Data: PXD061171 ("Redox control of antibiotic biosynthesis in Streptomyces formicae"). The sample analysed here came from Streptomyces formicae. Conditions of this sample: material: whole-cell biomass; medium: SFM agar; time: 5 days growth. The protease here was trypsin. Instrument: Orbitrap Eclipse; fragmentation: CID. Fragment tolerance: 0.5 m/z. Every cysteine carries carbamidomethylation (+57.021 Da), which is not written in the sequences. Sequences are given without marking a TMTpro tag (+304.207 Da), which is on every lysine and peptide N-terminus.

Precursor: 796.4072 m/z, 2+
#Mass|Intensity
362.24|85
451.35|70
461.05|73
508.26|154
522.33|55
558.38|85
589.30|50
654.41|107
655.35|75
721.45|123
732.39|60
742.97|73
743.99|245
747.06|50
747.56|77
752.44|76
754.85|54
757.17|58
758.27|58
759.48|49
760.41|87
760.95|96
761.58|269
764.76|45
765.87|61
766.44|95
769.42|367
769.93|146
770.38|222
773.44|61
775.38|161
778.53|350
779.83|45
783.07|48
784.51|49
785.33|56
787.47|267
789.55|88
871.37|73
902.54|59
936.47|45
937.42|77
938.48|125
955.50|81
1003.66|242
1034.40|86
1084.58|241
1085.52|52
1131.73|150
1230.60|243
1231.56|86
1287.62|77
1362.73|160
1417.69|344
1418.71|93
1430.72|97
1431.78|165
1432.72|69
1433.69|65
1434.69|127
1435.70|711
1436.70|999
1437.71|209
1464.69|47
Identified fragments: 508.26 y4, 871.37 y7 +AYE, 1034.40 y8 +Y, 1230.60 y10 +PV, 362.24 b1 +G, 558.38 b3 +PV, 721.45 b4 +Y, 955.50 b6 +AY, 1084.58 b7 +E, 1417.69 b10 +FAD, 787.47 parent-H2O++, 1085.52 b7 isotope, 1418.71 b10 isotope
Assignment: GPVYAYEFADR
Estimated confidence: confident, 99%
Formula: C68[13C]7H107N15[15N]2O21 | Calculated mass: 1590.8003 Da | Precursor mass error: -0.3 ppm | Share of listed intensity explained: 22% | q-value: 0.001 | From protein: Carboxylic ester hydrolase (KY5_1019c, A0A291Q3G6) | Position in protein: 420-430 | Species: Streptomyces formicae | Precursor neutral mass: 1590.800 Da | Order taken from the database: P2-V3, A5-Y6, F8-D10